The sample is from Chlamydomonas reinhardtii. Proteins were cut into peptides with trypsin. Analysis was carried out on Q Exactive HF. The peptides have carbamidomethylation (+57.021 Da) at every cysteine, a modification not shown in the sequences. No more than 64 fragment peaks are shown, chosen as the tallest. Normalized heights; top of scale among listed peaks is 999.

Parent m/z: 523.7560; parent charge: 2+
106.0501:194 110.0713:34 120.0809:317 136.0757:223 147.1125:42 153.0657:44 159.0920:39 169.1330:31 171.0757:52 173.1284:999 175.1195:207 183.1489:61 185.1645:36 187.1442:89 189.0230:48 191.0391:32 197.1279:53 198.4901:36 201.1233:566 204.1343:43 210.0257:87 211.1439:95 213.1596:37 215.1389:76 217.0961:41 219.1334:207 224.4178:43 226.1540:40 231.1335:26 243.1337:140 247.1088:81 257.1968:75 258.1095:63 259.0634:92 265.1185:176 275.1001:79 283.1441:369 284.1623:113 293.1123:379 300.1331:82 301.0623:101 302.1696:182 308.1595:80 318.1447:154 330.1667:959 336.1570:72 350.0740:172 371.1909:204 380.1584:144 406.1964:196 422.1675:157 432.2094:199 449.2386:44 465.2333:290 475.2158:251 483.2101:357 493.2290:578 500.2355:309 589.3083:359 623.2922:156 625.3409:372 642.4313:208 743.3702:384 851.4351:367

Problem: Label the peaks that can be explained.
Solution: y1 at 106.0501, imm. F at 120.0809, imm. Y at 136.0757, a2 at 173.1284, b2 at 201.1233, y2 at 219.1334, a3 at 302.1696, int FST-H2O at 318.1447, b3 at 330.1667, int FST at 336.1570, int LEY at 406.1964, int FSTL at 449.2386, a4 at 465.2333, b4-H2O at 475.2158, b4 at 493.2290

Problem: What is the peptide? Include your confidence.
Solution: SLEYFSTLS
How sure: 90%

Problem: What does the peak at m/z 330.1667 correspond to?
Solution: m/z 330.1667: b3, the first 3 residues (SLE), charge 1+.

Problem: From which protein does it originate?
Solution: Peroxiredoxin (CHLRE_02g114600v5, A8I2V3), residues 190 to 198.